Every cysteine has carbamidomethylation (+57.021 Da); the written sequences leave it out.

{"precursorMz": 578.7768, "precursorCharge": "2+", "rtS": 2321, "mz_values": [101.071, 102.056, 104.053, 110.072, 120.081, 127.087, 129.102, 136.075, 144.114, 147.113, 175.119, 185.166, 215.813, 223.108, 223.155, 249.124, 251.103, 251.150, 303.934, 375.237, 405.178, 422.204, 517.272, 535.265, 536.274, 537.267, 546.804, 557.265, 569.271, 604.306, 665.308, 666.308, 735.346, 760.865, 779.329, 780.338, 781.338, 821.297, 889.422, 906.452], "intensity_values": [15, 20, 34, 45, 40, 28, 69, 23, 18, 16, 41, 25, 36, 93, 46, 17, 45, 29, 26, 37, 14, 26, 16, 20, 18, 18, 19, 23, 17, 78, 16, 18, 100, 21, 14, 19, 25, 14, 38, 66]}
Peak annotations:
175.119: y_1
517.272: y_5
604.306: y_6
735.346: y_7
906.452: y_8
535.265: y_9^2
251.103: b_2
422.204: b_3
889.422: y_8-NH3
405.178: b_3-NH3
223.108: a_2
104.053: imm M
136.075: imm Y
Suggested sequence: SYK(+43.01)MSTSGPR
Assignment confidence: good, 90%
Modifications: carbamylation on K3; Molecular formula: C47H77N15O17S; Theoretical neutral mass: 1155.5343 Da; Mass error: +4.1 ppm; Intensity explained: 46%; Cleavages seen: 6 of 9; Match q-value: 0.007; From protein: Keratin, type II cytoskeletal 8 (Krt8, P11679); Residues whose order the peaks leave open: T6-P9

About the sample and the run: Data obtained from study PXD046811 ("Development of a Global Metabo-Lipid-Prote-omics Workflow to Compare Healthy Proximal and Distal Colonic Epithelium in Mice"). The sample was prepared from Mus musculus. Protease for the digest: trypsin. Fragmentation by HCD; spectra measured on Q Exactive HF-X.